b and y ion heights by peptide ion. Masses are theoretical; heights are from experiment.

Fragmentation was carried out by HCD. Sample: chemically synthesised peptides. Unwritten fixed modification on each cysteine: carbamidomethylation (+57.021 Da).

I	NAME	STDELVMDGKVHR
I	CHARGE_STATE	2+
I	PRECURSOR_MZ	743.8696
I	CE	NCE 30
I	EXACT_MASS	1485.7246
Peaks
<175.119, 28> [y1]
<189.087, 8> [b2]
<304.114, 18> [b3]
<312.178, 15> [y2]
<411.246, 13> [y3]
<421.719, 6> [y7++]
<433.157, 47> [b4]
<471.253, 11> [y8++]
<527.795, 13> [y9++]
<539.341, 3> [y4]
<546.241, 30> [b5]
<592.316, 12> [y10++]
<596.363, 49> [y5]
<645.309, 12> [b6]
<649.830, 15> [y11++]
<700.354, 7> [y12++]
<711.390, 39> [y6]
<776.349, 2> [b7]
<842.430, 100> [y7]
<941.499, 76> [y8]
<1054.583, 25> [y9]
<1175.561, 3> [b11]
<1183.625, 8> [y10]
<1298.652, 9> [y11]
<1312.620, 4> [b12]

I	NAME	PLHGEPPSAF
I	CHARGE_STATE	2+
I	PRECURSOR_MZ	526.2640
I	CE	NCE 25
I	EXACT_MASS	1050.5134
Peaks
<166.086, 100> [y1]
<211.144, 2> [b2]
<237.123, 54> [y2]
<316.164, 14> [b6++]
<348.203, 9> [b3]
<364.690, 22> [b7++]
<408.206, 30> [b8++]
<421.208, 15> [y4]
<443.725, 47> [b9++]
<518.261, 79> [y5]
<534.267, 87> [b5]
<631.320, 21> [b6]
<728.373, 3> [b7]
<815.405, 62> [b8]
<886.442, 88> [b9]

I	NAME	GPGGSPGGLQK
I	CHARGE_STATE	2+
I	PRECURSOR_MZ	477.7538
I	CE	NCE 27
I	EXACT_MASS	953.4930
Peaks
<147.113, 9> [y1]
<155.081, 38> [b2]
<212.103, 18> [b3]
<269.124, 12> [b4]
<275.171, 6> [y2]
<300.179, 5> [y6++]
<343.695, 2> [y7++]
<356.156, 26> [b5]
<388.255, 2> [y3]
<445.277, 3> [y4]
<449.243, 63> [y10++]
<502.298, 5> [y5]
<567.252, 1> [b8]
<599.351, 100> [y6]
<680.336, 4> [b9]
<686.383, 23> [y7]
<743.405, 24> [y8]
<800.426, 100> [y9]
<808.395, 5> [b10]

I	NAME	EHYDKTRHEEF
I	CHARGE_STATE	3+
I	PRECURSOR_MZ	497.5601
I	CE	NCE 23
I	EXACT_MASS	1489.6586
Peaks
<166.086, 42> [y1]
<267.109, 27> [b2]
<473.741, 16> [y7++]
<598.776, 20> [b9++]
<612.786, 100> [y9++]
<663.297, 58> [b10++]

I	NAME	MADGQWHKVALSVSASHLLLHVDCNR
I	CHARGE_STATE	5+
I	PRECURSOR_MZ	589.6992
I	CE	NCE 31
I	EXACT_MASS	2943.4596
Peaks
<175.119, 15> [y1]
<203.085, 32> [b2]
<225.100, 9> [y3++]
<318.112, 8> [b3]
<400.677, 26> [y6++]
<426.224, 15> [y10+++]
<449.193, 22> [y3]
<455.235, 12> [y11+++]
<457.219, 7> [y7++]
<478.914, 7> [y12+++]
<507.925, 18> [y13+++]
<513.761, 10> [y8++]
<527.250, 3> [b9++]
<527.933, 3> [b15+++]
<540.947, 11> [y14+++]
<562.769, 3> [b10++]
<564.219, 36> [y4]
<569.958, 16> [y15+++]
<570.303, 26> [y9++]
<607.653, 9> [y16+++]
<631.332, 9> [y17+++]
<638.833, 22> [y10++]
<640.325, 9> [b18+++]
<662.827, 6> [b12++]
<663.288, 39> [y5]
<682.349, 53> [y11++]
<707.053, 5> [y19+++]
<717.867, 31> [y12++]
<752.739, 13> [y20+++]
<761.383, 100> [y13++]
<800.347, 29> [y6]
<810.917, 28> [y14++]
<854.433, 53> [y15++]
<876.459, 5> [y23+++]
<910.975, 11> [y16++]
<913.431, 22> [y7]
<946.494, 12> [y17++]
<1026.515, 17> [y8]